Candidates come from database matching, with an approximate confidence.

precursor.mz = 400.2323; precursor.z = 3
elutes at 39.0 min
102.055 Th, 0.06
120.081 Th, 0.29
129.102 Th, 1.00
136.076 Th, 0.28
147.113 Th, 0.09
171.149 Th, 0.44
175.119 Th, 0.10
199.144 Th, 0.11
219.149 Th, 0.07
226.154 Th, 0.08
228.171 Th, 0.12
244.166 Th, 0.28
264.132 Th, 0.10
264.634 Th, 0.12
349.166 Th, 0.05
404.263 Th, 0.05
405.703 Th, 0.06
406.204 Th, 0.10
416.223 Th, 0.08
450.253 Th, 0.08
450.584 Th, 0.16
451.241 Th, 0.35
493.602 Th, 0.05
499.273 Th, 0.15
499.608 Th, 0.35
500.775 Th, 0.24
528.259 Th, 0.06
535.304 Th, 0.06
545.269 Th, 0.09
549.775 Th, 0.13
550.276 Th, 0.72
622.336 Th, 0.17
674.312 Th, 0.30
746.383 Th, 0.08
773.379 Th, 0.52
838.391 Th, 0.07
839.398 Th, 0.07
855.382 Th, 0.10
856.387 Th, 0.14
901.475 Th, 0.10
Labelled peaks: 416.223: y4, 545.269: y5 +E, 674.312: y6 +E, 773.379: y7 +V, 901.475: y8 +K, 451.241: y8(2+), 500.775: y9(2+) +V, 199.144: b2 +VV, 264.132: y5-H2O(2+), 171.149: a2, 102.055: immonium E
Interpretation: VVVKVEESRPG - 99%
Mods: none; Molecular formula: C52H91N15O17; Error: +2.8 ppm; Explained intensity: 32%; Bonds covered: 6 of 10; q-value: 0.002; Measured neutral mass: 1197.675 Da

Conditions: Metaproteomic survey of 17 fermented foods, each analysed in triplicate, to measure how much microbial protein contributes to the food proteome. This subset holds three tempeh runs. Conditions of this sample: material: tempeh; extract: SDS lysate, S-Trap tryptic peptides. Digestion: trypsin. Data were collected with HCD fragmentation on Orbitrap Exploris 480.